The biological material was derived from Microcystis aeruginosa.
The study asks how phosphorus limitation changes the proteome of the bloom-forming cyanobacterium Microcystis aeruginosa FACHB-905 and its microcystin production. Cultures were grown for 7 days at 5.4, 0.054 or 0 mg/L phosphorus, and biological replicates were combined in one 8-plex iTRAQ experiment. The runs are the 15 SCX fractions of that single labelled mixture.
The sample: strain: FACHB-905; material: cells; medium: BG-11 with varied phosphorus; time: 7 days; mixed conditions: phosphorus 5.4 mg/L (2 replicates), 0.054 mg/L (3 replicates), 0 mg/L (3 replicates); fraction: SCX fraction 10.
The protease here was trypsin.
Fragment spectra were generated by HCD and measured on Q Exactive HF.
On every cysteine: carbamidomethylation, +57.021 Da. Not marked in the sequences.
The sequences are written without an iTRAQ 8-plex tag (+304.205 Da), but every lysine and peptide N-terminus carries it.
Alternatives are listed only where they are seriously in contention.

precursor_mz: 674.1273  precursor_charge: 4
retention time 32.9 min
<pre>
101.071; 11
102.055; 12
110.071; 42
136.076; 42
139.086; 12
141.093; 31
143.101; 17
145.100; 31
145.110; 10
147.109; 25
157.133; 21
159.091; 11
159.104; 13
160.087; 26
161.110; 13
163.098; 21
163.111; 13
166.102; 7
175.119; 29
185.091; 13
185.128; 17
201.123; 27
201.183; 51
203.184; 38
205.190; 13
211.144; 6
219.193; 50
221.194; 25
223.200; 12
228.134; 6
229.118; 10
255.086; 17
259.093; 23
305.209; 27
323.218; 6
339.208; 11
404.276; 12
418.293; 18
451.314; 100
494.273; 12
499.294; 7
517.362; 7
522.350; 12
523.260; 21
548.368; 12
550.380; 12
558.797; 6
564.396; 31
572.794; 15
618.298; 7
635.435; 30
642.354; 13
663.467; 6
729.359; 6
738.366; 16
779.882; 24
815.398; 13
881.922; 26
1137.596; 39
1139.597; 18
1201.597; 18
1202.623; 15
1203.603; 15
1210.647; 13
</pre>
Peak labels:
mz,ion
451.31,y1 +K
564.40,y2 +L
635.44,y3 +A
418.29,b1 +L
517.36,b2 +V
523.26,b6++
572.79,b7++ +V
738.37,b10++ +TTE
729.36,b10-H2O++
779.88,b11-H2O++
815.40,b12-H2O++
102.06,immonium E
110.07,immonium H
305.21,intact tag
Suggested sequence: LVACCHVTTETANLAIALK (90%)
Modified residues: only the fixed ones | Cleavages seen: 8 of 18 | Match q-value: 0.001 | Protein match: Adenosylhomocysteinase (ahcY, B0JWW0) | Precursor neutral mass: 2692.480 Da